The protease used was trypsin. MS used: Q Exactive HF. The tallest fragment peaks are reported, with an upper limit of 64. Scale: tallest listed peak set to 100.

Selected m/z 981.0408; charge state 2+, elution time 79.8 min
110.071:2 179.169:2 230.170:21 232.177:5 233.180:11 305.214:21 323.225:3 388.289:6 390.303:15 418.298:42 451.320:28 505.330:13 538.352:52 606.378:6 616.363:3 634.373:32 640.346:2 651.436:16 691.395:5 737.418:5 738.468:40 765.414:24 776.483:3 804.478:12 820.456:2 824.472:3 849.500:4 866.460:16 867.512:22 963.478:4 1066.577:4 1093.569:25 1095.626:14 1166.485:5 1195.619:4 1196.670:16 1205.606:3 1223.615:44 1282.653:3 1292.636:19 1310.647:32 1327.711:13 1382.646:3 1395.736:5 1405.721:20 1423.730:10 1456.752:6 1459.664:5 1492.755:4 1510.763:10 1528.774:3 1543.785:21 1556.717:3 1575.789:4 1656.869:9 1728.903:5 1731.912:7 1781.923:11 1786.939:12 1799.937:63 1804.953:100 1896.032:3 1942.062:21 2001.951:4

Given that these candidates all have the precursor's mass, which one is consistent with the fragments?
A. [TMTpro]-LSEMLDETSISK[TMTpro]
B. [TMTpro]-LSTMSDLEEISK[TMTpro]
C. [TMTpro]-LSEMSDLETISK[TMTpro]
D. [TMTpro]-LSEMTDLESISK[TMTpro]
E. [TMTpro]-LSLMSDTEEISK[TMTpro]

D, namely [TMTpro]-LSEMTDLESISK[TMTpro]. b and y ions matched: 16 for A, 12 for B, 14 for C, 19 for D and 10 for E.

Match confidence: 0.99
Peak labels:
m/z 305.214: tag ion
m/z 390.303: a1
m/z 418.298: b1
m/z 451.320: y1
m/z 505.330: b2
m/z 538.352: y2
m/z 606.378: a3
m/z 616.363: b3-H2O
m/z 634.373: b3
m/z 651.436: y3
m/z 737.418: a4
m/z 738.468: y4
m/z 765.414: b4
m/z 849.500: y5-H2O
m/z 866.460: b5
m/z 867.512: y5
m/z 963.478: b6-H2O
m/z 1095.626: y7
m/z 1195.619: a8
m/z 1196.670: y8
m/z 1205.606: b8-H2O
m/z 1223.615: b8
m/z 1282.653: a9
m/z 1292.636: b9-H2O
m/z 1310.647: b9
m/z 1327.711: y9
m/z 1395.736: a10
m/z 1405.721: b10-H2O
m/z 1423.730: b10
m/z 1456.752: y10
m/z 1492.755: b11-H2O
m/z 1510.763: b11
m/z 1543.785: y11